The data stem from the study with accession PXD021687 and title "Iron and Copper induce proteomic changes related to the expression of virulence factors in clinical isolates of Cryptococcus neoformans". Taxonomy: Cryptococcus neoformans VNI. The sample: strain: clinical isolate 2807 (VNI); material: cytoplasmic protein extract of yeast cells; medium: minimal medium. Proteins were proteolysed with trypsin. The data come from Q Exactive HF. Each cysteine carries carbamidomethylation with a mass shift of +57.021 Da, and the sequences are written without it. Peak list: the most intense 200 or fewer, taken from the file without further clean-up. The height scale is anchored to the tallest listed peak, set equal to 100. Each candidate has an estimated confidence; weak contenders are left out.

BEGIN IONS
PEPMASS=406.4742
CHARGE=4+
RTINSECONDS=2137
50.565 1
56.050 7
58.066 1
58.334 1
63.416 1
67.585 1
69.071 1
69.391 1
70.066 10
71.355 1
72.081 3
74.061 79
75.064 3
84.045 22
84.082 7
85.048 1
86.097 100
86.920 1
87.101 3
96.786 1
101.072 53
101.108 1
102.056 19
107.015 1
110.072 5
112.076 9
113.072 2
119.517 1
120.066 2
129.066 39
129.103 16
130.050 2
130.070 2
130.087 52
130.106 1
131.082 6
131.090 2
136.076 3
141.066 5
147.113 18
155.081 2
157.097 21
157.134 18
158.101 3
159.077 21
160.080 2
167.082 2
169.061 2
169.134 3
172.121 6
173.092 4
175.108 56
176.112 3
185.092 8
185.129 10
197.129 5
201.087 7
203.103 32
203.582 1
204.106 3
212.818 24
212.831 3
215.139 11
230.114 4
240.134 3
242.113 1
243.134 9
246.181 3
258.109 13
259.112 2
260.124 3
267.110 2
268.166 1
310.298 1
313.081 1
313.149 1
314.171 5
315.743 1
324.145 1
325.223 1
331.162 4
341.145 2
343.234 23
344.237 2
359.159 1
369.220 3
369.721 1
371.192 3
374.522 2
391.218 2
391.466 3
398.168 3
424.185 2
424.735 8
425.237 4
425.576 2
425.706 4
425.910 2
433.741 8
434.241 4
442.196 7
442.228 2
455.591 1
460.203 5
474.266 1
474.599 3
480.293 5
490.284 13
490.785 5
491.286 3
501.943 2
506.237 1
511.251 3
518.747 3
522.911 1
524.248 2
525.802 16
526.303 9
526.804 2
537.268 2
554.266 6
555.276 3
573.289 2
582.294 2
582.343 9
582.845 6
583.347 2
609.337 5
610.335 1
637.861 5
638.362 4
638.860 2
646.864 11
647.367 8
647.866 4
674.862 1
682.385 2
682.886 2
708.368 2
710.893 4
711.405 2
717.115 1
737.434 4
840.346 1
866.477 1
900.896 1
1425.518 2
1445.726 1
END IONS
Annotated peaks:
y1 147.113
y1(2+) 74.061
y2 246.181
y3 343.234
y3(2+) 172.121
y4 480.293
y5 609.337
y6 737.434
y6(2+) 369.220
y7 866.477
y7(2+) 433.741
y8(2+) 490.284
y9(2+) 525.802
y10(2+) 582.343
y11(2+) 646.864
y12(2+) 682.385
y13(2+) 710.893
y13(3+) 474.266
b2 203.103
b3 260.124
b4 331.162
b5 460.203
b6 573.289
y1-H2O 129.103
y1-NH3 130.087
y3-H2O 325.223
y7-H2O(2+) 424.735
y11-H2O(2+) 637.861
b2-H2O 185.092
b3-H2O 242.113
b4-H2O 313.149
b5-H2O 442.196
b6-H2O 555.276
a2 175.108
int(GA-CO) 101.072
int(GA) 129.066
int(TG-CO) 131.082
int(TG-H2O) 141.066
int(LA-CO) 157.134
int(TG) 159.077
int(PV-CO) 169.134
int(AE-CO) 173.092
int(LA) 185.129
int(PV) 197.129
int(AE) 201.087
int(EL-CO) 215.139
int(TGA) 230.114
int(EL) 243.134
int(GAE) 258.109
int(EH) 267.110
int(AEL) 314.171
int(TGAE) 359.159
int(GAEL) 371.192
int(EKEH) 524.248
P immonium 70.066
V immonium 72.081
E-H2O immonium 84.045
K-NH3 immonium 84.082
L/I immonium 86.097
K immonium 101.108
E immonium 102.056
H immonium 110.072
E-H2O immonium+i 85.048
L/I immonium+i 87.101
int(GA)+i 130.070
y1-NH3+i 131.090
int(TG)+i 160.080
a2+i 176.112
b2+i 204.106
int(GAE)+i 259.112
y3+i 344.237
y6(2+)+i 369.721
y7-H2O(2+)+i 425.237
y7(2+)+i 434.241
y8(2+)+i 490.785
y8(2+)+2i 491.286
y9(2+)+i 526.303
y9(2+)+2i 526.804
y10(2+)+i 582.845
y10(2+)+2i 583.347
y5+i 610.335
y11-H2O(2+)+i 638.362
y11-H2O(2+)+2i 638.860
y11(2+)+i 647.367
y11(2+)+2i 647.866
y12(2+)+i 682.886
Candidate: TTGAELAIEKEHPVK (confidence 99%)
Molecular formula: C71H119N19O24; Monoisotopic mass: 1621.8675 Da; Precursor mass error: +0.1 ppm; Backbone bonds with an ion: 13 of 14; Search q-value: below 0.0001; Protein's organism: Cryptococcus neoformans; Measured neutral mass: 1621.868 Da